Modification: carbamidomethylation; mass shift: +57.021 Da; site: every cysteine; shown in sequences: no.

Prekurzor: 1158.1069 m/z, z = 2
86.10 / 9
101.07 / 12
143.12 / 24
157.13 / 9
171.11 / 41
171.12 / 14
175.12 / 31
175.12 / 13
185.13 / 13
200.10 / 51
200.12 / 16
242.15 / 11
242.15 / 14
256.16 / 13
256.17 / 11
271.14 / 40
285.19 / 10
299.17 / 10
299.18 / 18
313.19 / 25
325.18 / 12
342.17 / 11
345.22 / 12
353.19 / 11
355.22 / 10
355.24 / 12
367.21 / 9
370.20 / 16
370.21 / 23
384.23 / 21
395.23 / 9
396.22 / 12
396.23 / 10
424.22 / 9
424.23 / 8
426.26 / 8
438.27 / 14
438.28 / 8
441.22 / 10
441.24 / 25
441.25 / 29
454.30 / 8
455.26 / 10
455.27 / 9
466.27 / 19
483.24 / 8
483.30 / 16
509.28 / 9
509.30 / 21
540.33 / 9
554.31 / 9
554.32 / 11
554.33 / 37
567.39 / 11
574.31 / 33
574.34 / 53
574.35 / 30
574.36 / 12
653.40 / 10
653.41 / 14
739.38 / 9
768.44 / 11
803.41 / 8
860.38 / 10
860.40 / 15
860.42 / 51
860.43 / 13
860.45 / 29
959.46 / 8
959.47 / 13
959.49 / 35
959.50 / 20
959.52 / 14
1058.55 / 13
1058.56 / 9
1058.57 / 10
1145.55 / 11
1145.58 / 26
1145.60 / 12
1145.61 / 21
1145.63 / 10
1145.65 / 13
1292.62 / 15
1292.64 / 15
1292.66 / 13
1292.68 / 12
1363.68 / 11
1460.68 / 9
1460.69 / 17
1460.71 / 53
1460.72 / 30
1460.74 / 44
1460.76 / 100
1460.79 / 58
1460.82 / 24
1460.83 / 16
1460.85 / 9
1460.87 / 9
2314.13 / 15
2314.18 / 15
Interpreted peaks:
175.12 y1
345.22 y3
574.34 y6
803.41 y9
860.42 y10
959.49 y11
1058.56 y12
1145.60 y13
1292.66 y14
1363.68 y15
1460.74 y16
171.11 b2
370.20 b4
441.25 b5
554.33 b6
653.40 b7
768.44 b8
353.19 b4-NH3
424.22 b5-NH3
143.12 a2
313.19 int QAL
86.10 immonium L/I
101.07 immonium Q
Proposed peptide: AVAQALVDSPAFSVVGGGDSAAAVR (confidence 0.99)
Intensity explained: 28%
Bond coverage: 17 of 24
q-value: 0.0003
Protein match: Phosphoglycerate kinase (pgk, A0ABN8V585)
Position in protein: 343-367
Measured neutral mass: 2314.199 Da

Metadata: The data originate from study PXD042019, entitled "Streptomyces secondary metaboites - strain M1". Source organism: Streptomyces globisporus. A Streptomyces globisporus isolate (strain M1) from the rhizosphere of a traditional medicinal plant was characterised as a source of antimicrobial secondary metabolites. Its intracellular proteome from mycelium of a three-day broth culture was profiled by a single label-free shotgun proteomics run. Mycelium sonicated in ammonium bicarbonate, TCA/acetone precipitation, reduction, alkylation, trypsin/Lys-C digestion; microflow C18 LC (90 min gradient) on TripleTOF 5600, positive ESI, data-dependent acquisition. Conditions of this sample: strain: M1 (rhizosphere isolate); material: mycelium (intracellular proteins); time: 3 days; extract: tryptic/Lys-C peptides of TCA-precipitated protein. Cleaved with trypsin. Mass spectrometer used: TripleTOF 5600.